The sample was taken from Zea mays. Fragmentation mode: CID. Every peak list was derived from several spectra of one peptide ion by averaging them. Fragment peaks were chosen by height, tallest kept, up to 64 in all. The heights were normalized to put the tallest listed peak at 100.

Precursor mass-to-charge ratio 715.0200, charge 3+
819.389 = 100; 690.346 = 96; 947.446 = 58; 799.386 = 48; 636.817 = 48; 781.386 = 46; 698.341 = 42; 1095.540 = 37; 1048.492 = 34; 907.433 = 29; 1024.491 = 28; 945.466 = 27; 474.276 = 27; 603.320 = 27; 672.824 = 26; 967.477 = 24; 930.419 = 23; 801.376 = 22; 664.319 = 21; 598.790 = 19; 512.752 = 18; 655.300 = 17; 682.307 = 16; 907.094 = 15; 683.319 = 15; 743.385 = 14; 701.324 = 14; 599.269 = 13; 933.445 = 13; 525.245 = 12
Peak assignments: 474.276 is y3, 603.320 is y4, 690.346 is y5, 819.389 is y6, 947.446 is y7, 1048.492 is y8, 672.824 is y12 2+, 698.341 is b6, 799.386 is b7, 967.477 is b9, 1024.491 is b10, 1095.540 is b11, 801.376 is y6-H2O, 930.419 is y7-NH3, 907.433 is y16-H2O 2+, 781.386 is b7-H2O, 599.269 is int PDSWL
Ranked matches:
1. VPDSWLTPAGATQESEWLR (confident)
Modified residues: none; Molecular formula: C96H143N25O31; Monoisotopic mass: 2142.0382 Da; Matched intensity: 73%; Backbone bonds with an ion: 10 of 18; Order not shown by the fragments: V1-L6, P8-A9, W17-R19